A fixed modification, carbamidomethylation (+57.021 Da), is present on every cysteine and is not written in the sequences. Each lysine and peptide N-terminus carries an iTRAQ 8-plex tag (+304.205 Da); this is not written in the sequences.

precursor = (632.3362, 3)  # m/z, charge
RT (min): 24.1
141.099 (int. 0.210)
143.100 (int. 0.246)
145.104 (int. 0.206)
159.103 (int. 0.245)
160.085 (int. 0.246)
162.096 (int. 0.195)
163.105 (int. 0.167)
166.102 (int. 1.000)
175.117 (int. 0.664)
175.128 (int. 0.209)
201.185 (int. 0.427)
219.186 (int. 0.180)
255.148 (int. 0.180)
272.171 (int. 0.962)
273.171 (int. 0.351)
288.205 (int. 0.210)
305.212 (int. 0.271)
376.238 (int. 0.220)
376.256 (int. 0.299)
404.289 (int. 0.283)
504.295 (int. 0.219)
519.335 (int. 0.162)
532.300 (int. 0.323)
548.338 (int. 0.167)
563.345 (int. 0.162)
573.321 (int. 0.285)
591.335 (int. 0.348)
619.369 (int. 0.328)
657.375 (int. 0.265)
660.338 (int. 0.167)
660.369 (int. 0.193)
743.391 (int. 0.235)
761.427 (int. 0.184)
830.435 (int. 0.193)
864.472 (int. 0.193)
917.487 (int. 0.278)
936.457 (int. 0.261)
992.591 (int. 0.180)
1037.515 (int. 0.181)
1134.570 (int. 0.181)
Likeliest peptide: AQSLGPTEFQGATQR
Certainty: 0.99
Mods: only the fixed ones | Theoretical neutral mass: 1893.9851 Da | Matched intensity: 25% | Cleavages seen: 7 of 14 | Protein match: non-specific serine/threonine protein kinase (PAK6, A0ABI7YCD3)
Matched peaks: [(175.117, "y1"), (305.212, "tag ion"), (376.256, "b1"), (563.345, "a3"), (573.321, "b3-H2O"), (591.335, "b3"), (660.338, "y6"), (936.457, "y8"), (1037.515, "y9"), (1134.570, "y10")]

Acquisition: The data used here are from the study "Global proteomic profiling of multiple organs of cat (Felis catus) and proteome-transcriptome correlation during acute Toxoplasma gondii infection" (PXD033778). Organism of origin: Felis catus. The sample: time: 7 days post-infection. Proteins were cut into peptides with trypsin. The peptides were measured on TripleTOF 5600.